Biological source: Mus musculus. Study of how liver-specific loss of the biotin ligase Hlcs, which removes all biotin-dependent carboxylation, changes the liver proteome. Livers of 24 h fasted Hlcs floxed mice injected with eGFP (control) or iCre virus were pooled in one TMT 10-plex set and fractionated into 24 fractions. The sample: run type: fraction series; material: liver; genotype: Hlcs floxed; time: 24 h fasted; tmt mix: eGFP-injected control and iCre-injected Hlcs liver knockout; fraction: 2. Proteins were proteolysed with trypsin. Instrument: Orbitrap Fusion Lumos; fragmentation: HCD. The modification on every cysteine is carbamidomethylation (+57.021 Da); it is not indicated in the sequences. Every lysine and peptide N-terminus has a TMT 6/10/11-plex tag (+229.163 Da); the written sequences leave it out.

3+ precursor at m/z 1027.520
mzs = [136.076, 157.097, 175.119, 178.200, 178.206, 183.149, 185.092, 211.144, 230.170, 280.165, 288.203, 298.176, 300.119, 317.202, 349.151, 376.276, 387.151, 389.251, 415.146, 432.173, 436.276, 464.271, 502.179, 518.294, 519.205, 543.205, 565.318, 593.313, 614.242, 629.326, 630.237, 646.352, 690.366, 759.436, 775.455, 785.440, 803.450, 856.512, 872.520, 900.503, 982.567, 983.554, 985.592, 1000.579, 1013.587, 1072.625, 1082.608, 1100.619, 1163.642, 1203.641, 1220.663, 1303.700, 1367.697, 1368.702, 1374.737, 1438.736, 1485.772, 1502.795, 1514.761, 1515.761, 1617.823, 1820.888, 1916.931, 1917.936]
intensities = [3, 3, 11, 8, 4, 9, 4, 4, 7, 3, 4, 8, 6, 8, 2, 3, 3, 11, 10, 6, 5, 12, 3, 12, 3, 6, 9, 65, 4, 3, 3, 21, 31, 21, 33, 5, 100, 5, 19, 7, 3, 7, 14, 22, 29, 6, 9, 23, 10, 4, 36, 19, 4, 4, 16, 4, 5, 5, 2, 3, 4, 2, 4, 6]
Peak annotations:
  175.119 y1 +R
  288.203 y2 +I
  389.251 y3 +T
  518.294 y4 +E
  646.352 y5 +Q
  759.436 y6 +L
  872.520 y7 +L
  1000.579 y8 +Q
  1163.642 y9 +Y
  1220.663 y10 +G
  1367.697 y11 +M[Oxidation]
  1438.736 y12 +A
  317.202 b1 +S
  464.271 b2 +F
  593.313 b3 +E
  690.366 b4 +P
  803.450 b5 +L
  900.503 b6 +P
  1013.587 b7 +I
  1100.619 b8 +S
  1514.761 b12
  629.326 y5-NH3
  982.567 y8-H2O
  983.554 y8-NH3
  1203.641 y10-NH3
  1303.700 y11-CH4SO
  1374.737 y12-CH4SO
  1502.795 y13-CH4SO
  1617.823 y14-CH4SO
  1916.931 y17-CH4SO
  785.440 b5-H2O
  1082.608 b8-H2O
  436.276 a2
  565.318 a3
  775.455 a5
  985.592 a7
  1072.625 a8
  157.097 internal SP-CO
  183.149 internal PL-CO
  185.092 internal SP
  211.144 internal PL
  280.165 internal PIS-H2O
  298.176 internal PIS
  300.119 internal PSD
  349.151 internal GYQ
  387.151 internal SPSD
  415.146 internal PSDD
  543.205 internal PSDDQ
  614.242 internal PSDDQA
  136.076 imm Y
  230.170 cleaved tag
  1368.702 y11 isotope
  1515.761 b12 isotope
  1917.936 y17-CH4SO isotope
Proposed sequence: SFEPLPISPSDDQAM[Oxidation]GYQLLQETIR, near certain, 99%
Modified residues: oxidation on M15 | Elemental formula: C133[13C]4H215N32[15N]O45S | Intensity explained: 94% | Bond coverage: 21 of 24 | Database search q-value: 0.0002 | Organism: Mus musculus